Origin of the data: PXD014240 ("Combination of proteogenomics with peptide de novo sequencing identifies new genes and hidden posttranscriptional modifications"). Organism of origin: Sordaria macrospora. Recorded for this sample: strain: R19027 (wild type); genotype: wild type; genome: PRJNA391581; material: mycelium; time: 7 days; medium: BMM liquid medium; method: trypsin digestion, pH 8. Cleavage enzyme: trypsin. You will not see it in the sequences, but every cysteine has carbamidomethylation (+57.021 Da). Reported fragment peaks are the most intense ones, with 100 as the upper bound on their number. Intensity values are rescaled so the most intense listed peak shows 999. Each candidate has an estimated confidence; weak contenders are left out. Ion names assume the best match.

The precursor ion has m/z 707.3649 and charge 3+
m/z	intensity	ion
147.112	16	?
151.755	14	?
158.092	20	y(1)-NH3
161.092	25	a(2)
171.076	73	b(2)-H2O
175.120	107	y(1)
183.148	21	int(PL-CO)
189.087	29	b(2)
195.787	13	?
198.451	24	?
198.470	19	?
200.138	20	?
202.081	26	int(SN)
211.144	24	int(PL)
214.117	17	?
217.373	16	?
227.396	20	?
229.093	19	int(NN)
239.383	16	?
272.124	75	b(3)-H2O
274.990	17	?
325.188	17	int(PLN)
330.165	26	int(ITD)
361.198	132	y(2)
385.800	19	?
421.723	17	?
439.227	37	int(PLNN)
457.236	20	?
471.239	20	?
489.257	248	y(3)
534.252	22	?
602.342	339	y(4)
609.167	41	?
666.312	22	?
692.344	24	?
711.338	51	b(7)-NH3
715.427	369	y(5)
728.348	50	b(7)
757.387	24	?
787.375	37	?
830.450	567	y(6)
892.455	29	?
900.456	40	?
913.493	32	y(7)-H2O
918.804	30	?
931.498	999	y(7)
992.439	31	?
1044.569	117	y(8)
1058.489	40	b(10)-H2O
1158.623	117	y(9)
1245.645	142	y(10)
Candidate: TSTPLNNFSNITDLIQWR, probability 99%
Mods: none; Calculated mass: 2119.0698 Da; Bonds covered: 12 of 17; Protein: DMAP1-binding domain-containing protein (SMACR_08032, A0A8S8ZUE3); Location: 1079-1096; Species: Sordaria macrospora